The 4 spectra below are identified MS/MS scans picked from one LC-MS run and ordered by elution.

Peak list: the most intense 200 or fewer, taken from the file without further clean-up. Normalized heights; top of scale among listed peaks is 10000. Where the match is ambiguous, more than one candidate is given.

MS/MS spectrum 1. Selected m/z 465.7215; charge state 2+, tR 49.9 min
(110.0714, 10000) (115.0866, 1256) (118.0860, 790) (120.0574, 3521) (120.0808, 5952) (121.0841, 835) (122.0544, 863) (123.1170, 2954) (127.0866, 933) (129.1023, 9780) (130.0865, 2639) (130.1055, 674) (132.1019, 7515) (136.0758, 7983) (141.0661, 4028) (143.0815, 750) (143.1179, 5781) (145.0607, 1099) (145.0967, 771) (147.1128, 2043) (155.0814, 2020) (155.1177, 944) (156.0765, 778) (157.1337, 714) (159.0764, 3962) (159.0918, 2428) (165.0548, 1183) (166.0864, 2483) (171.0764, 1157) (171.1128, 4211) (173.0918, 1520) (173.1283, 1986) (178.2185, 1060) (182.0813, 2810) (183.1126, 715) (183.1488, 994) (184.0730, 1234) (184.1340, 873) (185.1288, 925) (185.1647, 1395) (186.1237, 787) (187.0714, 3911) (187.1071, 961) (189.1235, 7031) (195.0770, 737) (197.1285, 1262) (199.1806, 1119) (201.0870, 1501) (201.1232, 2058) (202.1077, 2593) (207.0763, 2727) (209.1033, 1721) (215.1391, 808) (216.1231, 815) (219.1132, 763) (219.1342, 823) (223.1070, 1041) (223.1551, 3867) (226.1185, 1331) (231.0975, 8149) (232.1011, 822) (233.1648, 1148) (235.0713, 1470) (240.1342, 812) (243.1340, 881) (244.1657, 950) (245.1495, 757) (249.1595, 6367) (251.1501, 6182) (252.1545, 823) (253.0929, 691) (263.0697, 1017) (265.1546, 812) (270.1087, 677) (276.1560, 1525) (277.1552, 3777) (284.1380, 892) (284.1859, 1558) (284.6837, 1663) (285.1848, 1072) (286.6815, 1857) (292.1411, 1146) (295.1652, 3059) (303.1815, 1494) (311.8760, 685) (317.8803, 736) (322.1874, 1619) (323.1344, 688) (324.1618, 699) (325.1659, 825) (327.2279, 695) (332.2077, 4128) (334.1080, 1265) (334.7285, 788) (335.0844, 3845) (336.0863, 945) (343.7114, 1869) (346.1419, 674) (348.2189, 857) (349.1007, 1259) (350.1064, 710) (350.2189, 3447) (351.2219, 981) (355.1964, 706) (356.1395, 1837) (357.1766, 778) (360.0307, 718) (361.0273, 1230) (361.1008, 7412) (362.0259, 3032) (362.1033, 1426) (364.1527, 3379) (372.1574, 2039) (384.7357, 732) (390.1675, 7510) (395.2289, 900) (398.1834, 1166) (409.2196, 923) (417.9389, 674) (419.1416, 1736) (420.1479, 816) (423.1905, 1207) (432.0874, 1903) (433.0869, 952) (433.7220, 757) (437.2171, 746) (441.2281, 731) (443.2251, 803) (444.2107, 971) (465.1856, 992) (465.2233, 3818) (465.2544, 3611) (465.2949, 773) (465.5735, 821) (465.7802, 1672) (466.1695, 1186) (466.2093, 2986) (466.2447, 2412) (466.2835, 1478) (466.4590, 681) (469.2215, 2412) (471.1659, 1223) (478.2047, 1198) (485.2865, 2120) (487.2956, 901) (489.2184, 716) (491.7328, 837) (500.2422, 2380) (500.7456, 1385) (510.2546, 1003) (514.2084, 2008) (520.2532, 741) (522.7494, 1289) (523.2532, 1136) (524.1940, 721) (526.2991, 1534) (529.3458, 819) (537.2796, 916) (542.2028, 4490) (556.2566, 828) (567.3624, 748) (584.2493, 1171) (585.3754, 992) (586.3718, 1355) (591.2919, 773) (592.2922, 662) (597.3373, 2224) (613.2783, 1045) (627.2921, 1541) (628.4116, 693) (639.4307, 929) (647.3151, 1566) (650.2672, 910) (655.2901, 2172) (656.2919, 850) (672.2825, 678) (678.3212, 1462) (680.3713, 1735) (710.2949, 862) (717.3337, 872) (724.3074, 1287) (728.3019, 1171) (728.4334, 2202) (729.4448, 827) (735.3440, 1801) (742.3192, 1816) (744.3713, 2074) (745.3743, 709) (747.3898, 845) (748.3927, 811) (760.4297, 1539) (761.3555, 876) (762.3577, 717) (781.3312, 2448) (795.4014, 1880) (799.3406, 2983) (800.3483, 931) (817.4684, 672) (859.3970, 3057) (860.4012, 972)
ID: ADM(ox)AHISGL, probability 0.99
Precursor error: +0.8 ppm; Order not shown by the fragments: none
Explained peaks: 132.1019 (y1); 189.1235 (y2); 276.1560 (y3); 526.2991 (y5); 597.3373 (y6); 744.3713 (y7); 859.3970 (y8); 187.0714 (b2); 334.1080 (b3); 542.2028 (b5); 655.2901 (b6); 742.3192 (b7); 799.3406 (b8); 171.1128 (y2-H2O); 680.3713 (y7-CH4SO); 795.4014 (y8-CH4SO); 270.1087 (b3-CH4SO); 478.2047 (b5-CH4SO); 524.1940 (b5-H2O); 591.2919 (b6-CH4SO); 678.3212 (b7-CH4SO); 724.3074 (b7-H2O); 735.3440 (b8-CH4SO); 781.3312 (b8-H2O); 159.0764 (a2); 514.2084 (a5); 627.2921 (a6); 433.7220 (precursor-CH4SO++); 322.1874 (AHI internal); 356.1395 (M(ox)AH internal); 409.2196 (AHIS internal); 469.2215 (M(ox)AHI internal); 471.1659 (DM(ox)AH internal); 110.0714 (Imm-H); 656.2919 (b6 iso1); 745.3743 (y7 iso1); 800.3483 (b8 iso1); 860.4012 (y8 iso1)

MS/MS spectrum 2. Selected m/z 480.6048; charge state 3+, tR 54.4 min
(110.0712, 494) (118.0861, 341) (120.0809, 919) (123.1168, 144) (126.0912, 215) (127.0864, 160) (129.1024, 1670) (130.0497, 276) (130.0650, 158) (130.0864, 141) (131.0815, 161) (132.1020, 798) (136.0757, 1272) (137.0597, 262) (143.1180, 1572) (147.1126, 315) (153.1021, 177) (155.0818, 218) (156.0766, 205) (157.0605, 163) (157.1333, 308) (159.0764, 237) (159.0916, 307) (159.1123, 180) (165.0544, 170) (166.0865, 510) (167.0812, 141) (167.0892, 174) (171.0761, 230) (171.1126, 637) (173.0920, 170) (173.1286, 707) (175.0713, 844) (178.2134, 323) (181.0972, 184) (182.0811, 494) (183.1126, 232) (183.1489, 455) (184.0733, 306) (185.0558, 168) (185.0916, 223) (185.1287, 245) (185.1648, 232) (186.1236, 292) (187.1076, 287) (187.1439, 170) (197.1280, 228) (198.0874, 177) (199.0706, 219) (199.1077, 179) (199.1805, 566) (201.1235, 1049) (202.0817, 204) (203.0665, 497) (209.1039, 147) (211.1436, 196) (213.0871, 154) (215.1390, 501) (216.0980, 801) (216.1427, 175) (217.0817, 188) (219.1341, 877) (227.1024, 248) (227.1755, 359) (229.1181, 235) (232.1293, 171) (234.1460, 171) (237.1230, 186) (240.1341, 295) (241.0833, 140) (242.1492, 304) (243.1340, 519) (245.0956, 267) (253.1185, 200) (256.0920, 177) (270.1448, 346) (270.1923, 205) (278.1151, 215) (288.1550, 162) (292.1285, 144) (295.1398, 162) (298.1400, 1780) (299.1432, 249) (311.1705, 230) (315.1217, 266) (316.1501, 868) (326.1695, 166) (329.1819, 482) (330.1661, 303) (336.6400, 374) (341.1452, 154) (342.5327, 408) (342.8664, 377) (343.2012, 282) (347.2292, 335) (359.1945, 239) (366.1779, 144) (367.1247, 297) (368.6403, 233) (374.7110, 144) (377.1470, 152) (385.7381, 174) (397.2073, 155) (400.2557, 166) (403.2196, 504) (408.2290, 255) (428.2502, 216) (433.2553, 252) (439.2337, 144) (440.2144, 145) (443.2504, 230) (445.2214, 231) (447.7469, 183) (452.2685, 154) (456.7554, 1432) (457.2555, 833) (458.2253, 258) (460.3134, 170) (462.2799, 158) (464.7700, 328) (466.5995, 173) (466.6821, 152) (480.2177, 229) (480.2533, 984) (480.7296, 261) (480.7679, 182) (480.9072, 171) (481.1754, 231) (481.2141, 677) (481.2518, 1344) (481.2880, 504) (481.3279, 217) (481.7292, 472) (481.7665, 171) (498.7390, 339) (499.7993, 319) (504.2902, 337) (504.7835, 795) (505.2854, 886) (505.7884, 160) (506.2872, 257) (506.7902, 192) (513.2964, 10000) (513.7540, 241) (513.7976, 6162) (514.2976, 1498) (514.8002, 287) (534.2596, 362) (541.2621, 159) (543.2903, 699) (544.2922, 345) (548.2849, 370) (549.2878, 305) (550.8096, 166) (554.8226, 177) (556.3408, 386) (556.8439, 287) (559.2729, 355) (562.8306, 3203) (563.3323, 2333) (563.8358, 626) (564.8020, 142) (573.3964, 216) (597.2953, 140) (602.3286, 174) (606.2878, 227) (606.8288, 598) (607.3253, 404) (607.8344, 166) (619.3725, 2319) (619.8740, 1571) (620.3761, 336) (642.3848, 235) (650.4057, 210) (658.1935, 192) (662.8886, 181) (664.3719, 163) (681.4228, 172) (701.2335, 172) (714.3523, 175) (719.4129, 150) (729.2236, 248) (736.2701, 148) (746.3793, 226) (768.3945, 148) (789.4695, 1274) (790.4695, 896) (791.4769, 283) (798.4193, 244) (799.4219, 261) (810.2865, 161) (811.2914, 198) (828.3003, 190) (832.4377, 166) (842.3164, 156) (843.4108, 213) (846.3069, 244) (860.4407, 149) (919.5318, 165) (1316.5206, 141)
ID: DSLVPIGRGQREL, probability 0.99
Precursor error: +2.3 ppm; From protein: ATP synthase F(1) complex subunit alpha, mitochondrial (ATP5F1A, P25705); Taxon: Homo sapiens; Order not shown by the fragments: G7-R8, G9-E12
Explained peaks: 132.1020 (y1); 602.3286 (y5); 408.2290 (y7++); 464.7700 (y8++); 513.2964 (y9++); 562.8306 (y10++); 619.3725 (y11++); 662.8886 (y12++); 203.0665 (b2); 316.1501 (b3); 243.1340 (y2-H2O); 798.4193 (y7-NH3); 504.2902 (y9-H2O++); 504.7835 (y9-NH3++); 185.0558 (b2-H2O); 298.1400 (b3-H2O); 397.2073 (b4-H2O); 664.3719 (b7-H2O); 175.0713 (a2); 288.1550 (a3); 481.2880 (PIGRG internal); 299.1432 (b3-H2O iso1); 505.2854 (y9-NH3++ iso1); 505.7884 (y9-NH3++ iso2); 513.7976 (y9++ iso1); 514.2976 (y9++ iso2); 514.8002 (y9++ iso3); 563.3323 (y10++ iso1); 563.8358 (y10++ iso2); 619.8740 (y11++ iso1); 620.3761 (y11++ iso2)

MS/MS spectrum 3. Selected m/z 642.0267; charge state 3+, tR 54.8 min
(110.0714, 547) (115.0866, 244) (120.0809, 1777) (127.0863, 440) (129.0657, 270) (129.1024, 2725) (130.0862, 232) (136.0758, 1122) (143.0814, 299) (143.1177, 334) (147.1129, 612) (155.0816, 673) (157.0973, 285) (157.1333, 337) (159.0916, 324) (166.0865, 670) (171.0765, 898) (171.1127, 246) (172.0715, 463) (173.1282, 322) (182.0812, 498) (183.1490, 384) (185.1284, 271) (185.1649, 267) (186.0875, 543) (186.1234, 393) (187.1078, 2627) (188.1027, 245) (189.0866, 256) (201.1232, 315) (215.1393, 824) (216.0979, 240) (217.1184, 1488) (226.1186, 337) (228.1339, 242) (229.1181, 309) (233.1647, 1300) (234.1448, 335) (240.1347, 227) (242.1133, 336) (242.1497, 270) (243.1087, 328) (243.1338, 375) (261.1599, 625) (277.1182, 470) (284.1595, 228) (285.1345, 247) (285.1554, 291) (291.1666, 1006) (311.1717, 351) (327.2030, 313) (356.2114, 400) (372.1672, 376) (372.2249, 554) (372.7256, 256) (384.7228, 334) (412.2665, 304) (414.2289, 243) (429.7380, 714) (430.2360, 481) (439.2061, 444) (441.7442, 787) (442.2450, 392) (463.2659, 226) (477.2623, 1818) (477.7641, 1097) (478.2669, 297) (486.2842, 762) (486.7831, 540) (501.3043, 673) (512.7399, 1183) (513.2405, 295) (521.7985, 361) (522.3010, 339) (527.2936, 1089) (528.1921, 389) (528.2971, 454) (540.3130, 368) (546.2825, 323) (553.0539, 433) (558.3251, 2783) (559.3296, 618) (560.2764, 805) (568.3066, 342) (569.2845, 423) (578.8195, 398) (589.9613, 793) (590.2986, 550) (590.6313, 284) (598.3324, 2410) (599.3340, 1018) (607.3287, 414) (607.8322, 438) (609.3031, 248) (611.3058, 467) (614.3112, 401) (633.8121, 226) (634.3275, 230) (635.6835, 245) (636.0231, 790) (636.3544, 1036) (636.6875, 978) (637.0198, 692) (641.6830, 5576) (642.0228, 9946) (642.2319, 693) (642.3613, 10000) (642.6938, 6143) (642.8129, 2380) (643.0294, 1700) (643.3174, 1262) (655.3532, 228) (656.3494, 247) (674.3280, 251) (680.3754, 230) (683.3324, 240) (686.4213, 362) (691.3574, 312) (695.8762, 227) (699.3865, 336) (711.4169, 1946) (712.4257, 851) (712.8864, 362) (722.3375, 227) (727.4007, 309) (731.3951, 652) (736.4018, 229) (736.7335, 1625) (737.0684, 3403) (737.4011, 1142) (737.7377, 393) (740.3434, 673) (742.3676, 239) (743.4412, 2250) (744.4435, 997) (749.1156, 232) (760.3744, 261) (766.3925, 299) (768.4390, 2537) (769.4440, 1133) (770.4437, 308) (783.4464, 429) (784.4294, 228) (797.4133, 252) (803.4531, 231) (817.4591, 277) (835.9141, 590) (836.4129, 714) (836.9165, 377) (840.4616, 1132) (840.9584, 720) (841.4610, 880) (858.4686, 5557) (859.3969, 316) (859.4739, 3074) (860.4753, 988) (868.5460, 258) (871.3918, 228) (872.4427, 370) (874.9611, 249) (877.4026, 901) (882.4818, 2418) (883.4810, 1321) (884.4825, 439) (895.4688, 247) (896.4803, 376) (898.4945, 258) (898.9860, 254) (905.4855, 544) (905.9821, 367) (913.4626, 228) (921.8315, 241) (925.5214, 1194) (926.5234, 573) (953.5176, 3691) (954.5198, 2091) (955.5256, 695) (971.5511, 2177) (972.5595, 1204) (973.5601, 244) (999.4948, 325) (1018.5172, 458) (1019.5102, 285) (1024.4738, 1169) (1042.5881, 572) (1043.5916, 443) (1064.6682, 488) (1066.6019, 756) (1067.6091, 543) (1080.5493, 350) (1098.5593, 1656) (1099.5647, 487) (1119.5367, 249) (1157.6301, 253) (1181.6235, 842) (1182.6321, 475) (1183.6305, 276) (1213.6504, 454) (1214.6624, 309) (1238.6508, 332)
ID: GRVVDALGNAIDGKGPIGSK, probability 0.99
Precursor error: +2.3 ppm; From protein: ATP synthase F(1) complex subunit alpha, mitochondrial (ATP5F1A, P25705); Taxon: Homo sapiens; Order not shown by the fragments: G1-V4, P16-I17
Explained peaks: 147.1129 (y1); 234.1448 (y2); 291.1666 (y3); 501.3043 (y5); 558.3251 (y6); 686.4213 (y7); 743.4412 (y8); 372.2249 (y8++); 858.4686 (y9); 429.7380 (y9++); 971.5511 (y10); 486.2842 (y10++); 1042.5881 (y11); 521.7985 (y11++); 578.8195 (y12++); 1213.6504 (y13); 607.3287 (y13++); 699.3865 (y15++); 412.2665 (b4); 527.2936 (b5); 598.3324 (b6); 711.4169 (b7); 356.2114 (b7++); 768.4390 (b8); 384.7228 (b8++); 882.4818 (b9); 441.7442 (b9++); 953.5176 (b10); 477.2623 (b10++); 1066.6019 (b11); 1181.6235 (b12); 1238.6508 (b13); 817.4591 (b17++); 129.1024 (y1-H2O); 130.0862 (y1-NH3); 217.1184 (y2-NH3); 242.1497 (y5-H2O++); 540.3130 (y6-H2O); 840.4616 (y9-H2O); 655.3532 (y14-NH3++); 925.5214 (a10); 636.0231 (precursor-H2O+++); 636.3544 (precursor-NH3+++); 642.0228 (precursor+++); 127.0863 (GP-CO internal); 143.1177 (LG-CO internal); 155.0816 (GP internal); 157.1333 (AL-CO internal); 171.1127 (LG internal); 172.0715 (GN internal); 185.1284 (AL internal); 186.0875 (NA internal); 186.1234 (GK internal); 201.1232 (ID-CO internal); 229.1181 (ID internal); 243.1087 (GNA internal); 285.1554 (LGN internal); 372.7256 (y8++ iso1); 430.2360 (y9++ iso1); 442.2450 (b9++ iso1); 477.7641 (b10++ iso1); 478.2669 (b10++ iso2); 486.7831 (y10++ iso1); 522.3010 (y11++ iso1); 528.2971 (b5 iso1); 559.3296 (y6 iso1); 599.3340 (b6 iso1); 607.8322 (y13++ iso1); 636.6875 (precursor-NH3+++ iso1); 637.0198 (precursor-NH3+++ iso2); 642.3613 (precursor+++ iso1); 642.6938 (precursor+++ iso2); 643.0294 (precursor+++ iso3); 712.4257 (b7 iso1); 744.4435 (y8 iso1); 769.4440 (b8 iso1); 770.4437 (b8 iso2); 841.4610 (y9-H2O iso1); 859.4739 (y9 iso1); 860.4753 (y9 iso2); 883.4810 (b9 iso1); 884.4825 (b9 iso2); 926.5234 (a10 iso1); 954.5198 (b10 iso1); 955.5256 (b10 iso2); 972.5595 (y10 iso1); 973.5601 (y10 iso2); 1043.5916 (y11 iso1); 1067.6091 (b11 iso1); 1182.6321 (b12 iso1); 1183.6305 (b12 iso2); 1214.6624 (y13 iso1)

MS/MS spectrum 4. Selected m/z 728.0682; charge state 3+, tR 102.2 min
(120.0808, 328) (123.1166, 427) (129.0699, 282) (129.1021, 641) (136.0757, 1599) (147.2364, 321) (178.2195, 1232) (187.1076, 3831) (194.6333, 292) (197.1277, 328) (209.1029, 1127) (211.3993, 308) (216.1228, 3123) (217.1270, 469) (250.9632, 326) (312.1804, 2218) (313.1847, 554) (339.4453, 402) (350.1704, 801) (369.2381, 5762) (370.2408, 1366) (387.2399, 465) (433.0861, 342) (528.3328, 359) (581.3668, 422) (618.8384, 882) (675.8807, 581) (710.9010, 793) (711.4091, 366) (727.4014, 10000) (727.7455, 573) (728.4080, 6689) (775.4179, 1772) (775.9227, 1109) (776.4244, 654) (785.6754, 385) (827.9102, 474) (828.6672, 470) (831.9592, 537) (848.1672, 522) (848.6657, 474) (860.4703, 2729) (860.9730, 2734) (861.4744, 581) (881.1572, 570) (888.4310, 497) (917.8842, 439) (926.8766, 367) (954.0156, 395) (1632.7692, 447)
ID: AHLDATTVLSRAIAELGIYPA, probability 0.90
Precursor error: +1.6 ppm; From protein: ATP synthase F(1) complex subunit beta, mitochondrial (ATP5F1B, P06576); Taxon: Homo sapiens; Order not shown by the fragments: A1-H2, L3-A12, I13-A14, P20-A21
Explained peaks: 187.1076 (y2); 350.1704 (y3); 209.1029 (b2); 618.8384 (b12++); 710.9010 (b14++); 775.4179 (b15++); 831.9592 (b16++); 860.4703 (b17++); 136.0757 (Imm-Y); 711.4091 (b14++ iso1); 775.9227 (b15++ iso1); 776.4244 (b15++ iso2); 860.9730 (b17++ iso1); 861.4744 (b17++ iso2)

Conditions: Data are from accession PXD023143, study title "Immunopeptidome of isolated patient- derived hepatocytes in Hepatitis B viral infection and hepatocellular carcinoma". Sample origin: Homo sapiens. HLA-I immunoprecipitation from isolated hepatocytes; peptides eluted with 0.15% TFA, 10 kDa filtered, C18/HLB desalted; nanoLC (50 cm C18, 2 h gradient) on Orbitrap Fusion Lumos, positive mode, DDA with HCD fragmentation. Sample details: extract: HLA-I bound peptides (immunoprecipitation). Digestion protocol: none (no protease). Acquired on Orbitrap Fusion Lumos with HCD.